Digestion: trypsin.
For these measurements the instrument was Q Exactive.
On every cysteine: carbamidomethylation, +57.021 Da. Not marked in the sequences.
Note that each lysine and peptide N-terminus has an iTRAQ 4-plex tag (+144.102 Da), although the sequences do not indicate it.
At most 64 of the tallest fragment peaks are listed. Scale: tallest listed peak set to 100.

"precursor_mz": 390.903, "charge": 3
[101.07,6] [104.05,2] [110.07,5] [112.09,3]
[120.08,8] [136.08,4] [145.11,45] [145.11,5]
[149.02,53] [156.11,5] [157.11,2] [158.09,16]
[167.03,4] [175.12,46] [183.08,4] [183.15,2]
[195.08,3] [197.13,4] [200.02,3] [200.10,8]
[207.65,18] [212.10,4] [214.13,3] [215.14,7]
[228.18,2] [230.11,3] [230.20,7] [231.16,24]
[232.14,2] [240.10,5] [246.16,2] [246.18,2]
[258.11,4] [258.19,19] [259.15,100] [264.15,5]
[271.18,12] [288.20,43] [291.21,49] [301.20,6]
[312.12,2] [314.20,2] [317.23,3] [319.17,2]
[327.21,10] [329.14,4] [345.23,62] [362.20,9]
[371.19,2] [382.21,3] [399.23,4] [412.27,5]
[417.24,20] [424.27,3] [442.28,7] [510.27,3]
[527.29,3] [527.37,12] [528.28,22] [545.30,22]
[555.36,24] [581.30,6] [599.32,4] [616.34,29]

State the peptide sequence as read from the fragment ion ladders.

For precursor m/z 390.903 and charge 3+: neutral mass 1169.687 Da.

The y ladder begins at 19.018 (water plus a proton) and is read from the C-terminus:
y1 175.12: +156.10 = R
y2 288.20: +113.08 = L/I
y3 417.24: +129.04 = E
y4 545.30: +128.06 = Q
y5 616.34: +71.04 = A
Between the last y ion and the whole peptide (MH+): 554.35 = an unread stretch

b series read N-terminus first; origin at a proton (1.007):
b1 258.19: +257.18 = L/I with the terminal +144.10
b2 345.23: +87.04 = S
b3 442.28: +97.05 = P
b4 555.36: +113.08 = L/I

Answer: the peptide is LSPLAQELR, with calculated mass 1169.689 Da. Note that the steps do not separate L from I.

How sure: 99%
What each peak is: 175.12 = y1, 288.20 = y2, 417.24 = y3, 545.30 = y4, 616.34 = y5, 258.19 = b1, 345.23 = b2, 442.28 = b3, 555.36 = b4, 157.11 = y1-H2O, 158.09 = y1-NH3, 271.18 = y2-NH3, 399.23 = y3-H2O, 527.29 = y4-H2O, 528.28 = y4-NH3, 264.15 = y4-H2O 2+, 599.32 = y5-NH3, 327.21 = b2-H2O, 424.27 = b3-H2O, 230.20 = a1, 317.23 = a2, 527.37 = a4, 200.10 = int. AQ, 230.11 = int. QE-CO, 240.10 = int. QE-H2O, 258.11 = int. QE, 329.14 = int. AQE, 371.19 = int. QEL, 101.07 = Q immonium, 112.09 = R-NH3 immonium, 145.11 = cleaved tag